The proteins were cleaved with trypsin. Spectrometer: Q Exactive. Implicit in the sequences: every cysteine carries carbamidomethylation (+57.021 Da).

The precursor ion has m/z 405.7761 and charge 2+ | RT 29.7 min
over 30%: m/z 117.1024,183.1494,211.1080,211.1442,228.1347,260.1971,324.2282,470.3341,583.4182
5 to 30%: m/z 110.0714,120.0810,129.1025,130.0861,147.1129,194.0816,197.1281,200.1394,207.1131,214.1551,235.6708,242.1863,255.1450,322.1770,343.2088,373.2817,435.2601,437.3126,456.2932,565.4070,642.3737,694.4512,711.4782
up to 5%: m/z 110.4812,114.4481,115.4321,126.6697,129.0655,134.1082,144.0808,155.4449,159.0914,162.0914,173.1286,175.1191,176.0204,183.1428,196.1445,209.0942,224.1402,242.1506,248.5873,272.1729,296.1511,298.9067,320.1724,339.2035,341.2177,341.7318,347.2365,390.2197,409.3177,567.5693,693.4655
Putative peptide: VQIPILK, probability 0.80; or VQLPLLK, probability 0.20
Mass alone cannot separate the I and L versions.
Peak assignments (top candidate): 129.1025 is y1-H2O, 130.0861 is y1-NH3, 147.1129 is y1, 183.1494 is internal IP-CO, 200.1394 is a2, 211.1080 is b2-NH3, 211.1442 is internal IP, 214.1551 is internal QI-CO, 228.1347 is b2, 235.6708 is y4++, 242.1506 is internal QI, 242.1863 is y2-H2O, 260.1971 is y2, 324.2282 is internal IPI, 339.2035 is internal QIP, 341.2177 is b3, 373.2817 is y3, 437.3126 is internal IPIL, 470.3341 is y4, 583.4182 is y5, 694.4512 is y6-NH3, 711.4782 is y6